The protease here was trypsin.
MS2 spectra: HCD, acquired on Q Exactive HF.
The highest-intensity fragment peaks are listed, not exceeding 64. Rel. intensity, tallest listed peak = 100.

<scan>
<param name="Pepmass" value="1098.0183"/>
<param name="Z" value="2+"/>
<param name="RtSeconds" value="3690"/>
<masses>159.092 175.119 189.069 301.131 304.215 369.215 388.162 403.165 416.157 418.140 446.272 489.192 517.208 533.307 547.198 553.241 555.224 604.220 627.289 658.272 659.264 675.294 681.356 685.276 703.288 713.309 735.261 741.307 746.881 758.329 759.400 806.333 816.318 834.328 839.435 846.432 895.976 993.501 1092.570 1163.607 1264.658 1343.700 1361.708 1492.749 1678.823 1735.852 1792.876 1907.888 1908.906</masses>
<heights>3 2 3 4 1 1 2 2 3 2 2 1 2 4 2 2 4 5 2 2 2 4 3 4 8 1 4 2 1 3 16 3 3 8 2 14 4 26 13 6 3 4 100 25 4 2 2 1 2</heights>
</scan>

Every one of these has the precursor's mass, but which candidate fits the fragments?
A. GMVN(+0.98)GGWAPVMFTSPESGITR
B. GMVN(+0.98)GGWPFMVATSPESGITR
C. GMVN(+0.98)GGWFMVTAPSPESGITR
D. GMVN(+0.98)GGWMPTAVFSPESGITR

GMVN(+0.98)GGWMPTAVFSPESGITR (D).

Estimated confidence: secure
What each peak is: immonium W (159.092), y1 (175.119), b2 (189.069), internal-GGW (301.131), internal-PTAV (369.215), b4 (403.165), internal-N(+0.98)GGW (416.157), y4 (446.272), b6 (517.208), y5 (533.307), a7 (675.294), y13(2+) (681.356), b7-H2O (685.276), b7 (703.288), y14(2+) (746.881), y7 (759.400), a8 (806.333), b8-H2O (816.318), b8 (834.328), y8 (846.432), y9 (993.501), y10 (1092.570), y11 (1163.607), y12 (1264.658), y13-H2O (1343.700), y13 (1361.708), y14 (1492.749), y15 (1678.823), y16 (1735.852), y17 (1792.876), y18 (1907.888), y18 iso1 (1908.906)